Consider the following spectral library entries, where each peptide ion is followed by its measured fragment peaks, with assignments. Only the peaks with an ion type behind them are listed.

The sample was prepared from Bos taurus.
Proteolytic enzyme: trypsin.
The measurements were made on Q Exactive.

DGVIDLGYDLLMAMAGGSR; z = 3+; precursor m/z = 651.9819
201.122 76 int(ID-CO)
229.117 86 int(ID)
244.129 89 a3+
272.123 393 b3+
376.193 611 y4+
447.230 686 y5+
578.270 777 y6+
649.307 970 y7+
780.346 999 y8+
893.433 468 y9+
948.428 197 b9+
1121.540 200 y11+
Confidence in the match: 0.99